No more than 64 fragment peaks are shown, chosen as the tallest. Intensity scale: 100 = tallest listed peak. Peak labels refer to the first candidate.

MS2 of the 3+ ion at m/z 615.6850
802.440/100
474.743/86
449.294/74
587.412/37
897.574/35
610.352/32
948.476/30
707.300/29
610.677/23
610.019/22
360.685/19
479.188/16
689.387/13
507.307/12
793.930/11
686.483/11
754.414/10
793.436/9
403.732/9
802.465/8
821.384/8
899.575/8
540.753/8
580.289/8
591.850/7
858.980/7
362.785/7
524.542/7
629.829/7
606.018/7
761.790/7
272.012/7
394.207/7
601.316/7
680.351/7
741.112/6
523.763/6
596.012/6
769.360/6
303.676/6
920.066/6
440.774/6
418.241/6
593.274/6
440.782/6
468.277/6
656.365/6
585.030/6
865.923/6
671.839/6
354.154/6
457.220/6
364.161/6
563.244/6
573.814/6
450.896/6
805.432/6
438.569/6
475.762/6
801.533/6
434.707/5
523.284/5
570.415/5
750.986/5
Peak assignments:
* 587.41 = y5
* 686.48 = y6 +V
* 897.57 = y8 +PN
* 449.29 = y8(2+)
* 689.39 = y12(2+)
* 802.44 = y14(2+) +PE
* 858.98 = y15(2+) +I
* 468.28 = b4
* 360.69 = b6(2+) +HD
* 948.48 = b8 +LD
* 474.74 = b8(2+)
* 580.29 = b10(2+) +PN
* 629.83 = b11(2+) +V
* 680.35 = b12(2+) +T
* 793.44 = b14(2+) +II
* 440.78 = y8-NH3(2+)
* 793.93 = y14-NH3(2+)
* 671.84 = b12-NH3(2+)
* 610.02 = parent-NH3(3+)
* 364.16 = internal PEH
* 479.19 = internal PEHD
* 707.30 = internal PEHDLD
* 610.35 = parent-NH3(3+) 13C
Call: KIPEHDLDPNVTIILK (0.99)
Molecular formula: C84H141N21O25
Mass error: -4.1 ppm
Bonds covered: 9 of 15
Protein: Ribosome-binding protein 1 (Rrbp1, Q99PL5)
Residues: 82-97
Species: Mus musculus

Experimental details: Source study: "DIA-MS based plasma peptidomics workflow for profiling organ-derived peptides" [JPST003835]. The sample under study is from Mus musculus. The study builds a DIA-MS peptidomics workflow for mouse plasma, using organ-derived peptides to make empirical spectral libraries. Peptide extracts from plasma and eleven organs were acquired by DDA and DIA, used to build libraries, and then applied to plasma DIA data. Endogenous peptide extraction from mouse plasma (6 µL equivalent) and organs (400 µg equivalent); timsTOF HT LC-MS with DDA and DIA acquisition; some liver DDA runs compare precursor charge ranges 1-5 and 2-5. Sample conditions: material: pancreas; extract: endogenous peptide extract. Protease treatment was omitted before the peptides were measured. Source instrument: timsTOF HT.